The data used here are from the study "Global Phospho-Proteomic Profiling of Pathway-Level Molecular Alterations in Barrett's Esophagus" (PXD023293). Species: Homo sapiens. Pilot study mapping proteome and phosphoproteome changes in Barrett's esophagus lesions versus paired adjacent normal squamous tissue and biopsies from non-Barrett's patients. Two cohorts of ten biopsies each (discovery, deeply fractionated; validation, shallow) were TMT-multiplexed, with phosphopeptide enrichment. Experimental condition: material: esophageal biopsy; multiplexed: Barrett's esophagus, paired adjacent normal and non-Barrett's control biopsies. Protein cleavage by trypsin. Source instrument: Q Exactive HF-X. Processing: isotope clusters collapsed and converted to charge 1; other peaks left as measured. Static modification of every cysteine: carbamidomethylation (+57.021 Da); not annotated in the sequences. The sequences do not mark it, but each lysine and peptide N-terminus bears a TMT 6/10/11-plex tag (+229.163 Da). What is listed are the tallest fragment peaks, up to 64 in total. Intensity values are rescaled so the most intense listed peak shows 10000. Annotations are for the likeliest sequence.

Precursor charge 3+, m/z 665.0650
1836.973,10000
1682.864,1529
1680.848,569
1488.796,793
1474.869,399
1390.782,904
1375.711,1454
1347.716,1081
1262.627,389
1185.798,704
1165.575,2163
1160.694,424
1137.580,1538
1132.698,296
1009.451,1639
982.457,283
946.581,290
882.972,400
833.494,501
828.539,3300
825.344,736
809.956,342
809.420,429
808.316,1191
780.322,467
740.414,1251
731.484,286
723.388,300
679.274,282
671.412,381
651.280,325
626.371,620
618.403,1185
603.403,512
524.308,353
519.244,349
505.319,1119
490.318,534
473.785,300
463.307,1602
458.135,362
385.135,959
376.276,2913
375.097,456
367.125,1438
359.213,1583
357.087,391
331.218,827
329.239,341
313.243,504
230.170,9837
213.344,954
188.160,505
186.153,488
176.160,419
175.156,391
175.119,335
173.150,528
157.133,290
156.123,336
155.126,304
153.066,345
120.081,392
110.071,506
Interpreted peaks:
376.28 y1
490.32 y2
603.40 y3
833.49 y5
946.58 y6
359.21 b1
473.79 b4++
524.31 b5++
1160.69 b6
1390.78 b8
331.22 a1
1132.70 a6
230.17 whole tag
Best hit: ETEKTLTELNK - probable
Modifications: only the fixed ones
Elemental formula: C79[13C]12H156N17[15N]3O28
Error: +1.0 ppm
Explained intensity: 29%
Bonds covered: 7 of 10
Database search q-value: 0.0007
Protein: Synaptosomal-associated protein 23 (SNAP23, O00161)
Position in protein: 68-78
Species: Homo sapiens
Residues the ladder does not order: T2-K4, T7-E8